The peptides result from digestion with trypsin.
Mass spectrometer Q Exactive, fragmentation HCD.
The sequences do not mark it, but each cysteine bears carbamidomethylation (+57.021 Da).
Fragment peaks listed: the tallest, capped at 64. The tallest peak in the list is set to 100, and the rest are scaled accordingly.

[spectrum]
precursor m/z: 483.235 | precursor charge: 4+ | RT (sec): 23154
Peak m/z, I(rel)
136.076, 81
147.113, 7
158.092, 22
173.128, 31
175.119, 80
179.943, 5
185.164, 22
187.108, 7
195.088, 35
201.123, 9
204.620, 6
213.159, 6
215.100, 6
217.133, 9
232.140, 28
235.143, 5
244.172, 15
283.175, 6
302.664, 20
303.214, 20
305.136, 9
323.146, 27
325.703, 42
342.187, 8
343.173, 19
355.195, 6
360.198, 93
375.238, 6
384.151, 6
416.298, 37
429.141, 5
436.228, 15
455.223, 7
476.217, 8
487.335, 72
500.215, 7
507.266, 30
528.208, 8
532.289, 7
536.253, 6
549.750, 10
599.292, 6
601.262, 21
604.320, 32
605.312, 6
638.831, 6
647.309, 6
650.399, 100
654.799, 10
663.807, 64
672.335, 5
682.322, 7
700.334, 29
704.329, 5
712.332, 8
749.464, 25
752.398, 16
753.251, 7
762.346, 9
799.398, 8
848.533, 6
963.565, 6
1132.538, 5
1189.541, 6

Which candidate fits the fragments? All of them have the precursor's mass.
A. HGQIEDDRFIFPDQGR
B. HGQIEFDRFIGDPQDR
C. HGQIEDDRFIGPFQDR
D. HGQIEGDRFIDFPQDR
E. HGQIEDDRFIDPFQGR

Pick E, HGQIEDDRFIDPFQGR. Totals of matched b and y ions: 8 for A, 5 for B, 6 for C, 4 for D and 13 for E.

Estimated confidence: confident, 99%
Peak annotations:
  158.092 y1-NH3
  175.119 y1
  195.088 b2
  232.140 y2
  302.664 y5++
  305.136 b3-H2O
  323.146 b3
  342.187 y3-H2O
  343.173 y3-NH3
  360.198 y3
  436.228 b4
  476.217 b8++
  507.266 y4
  532.289 internal-DRFI
  549.750 b9++
  604.320 y5
  654.799 b11-H2O++
  663.807 b11++
  712.332 b12++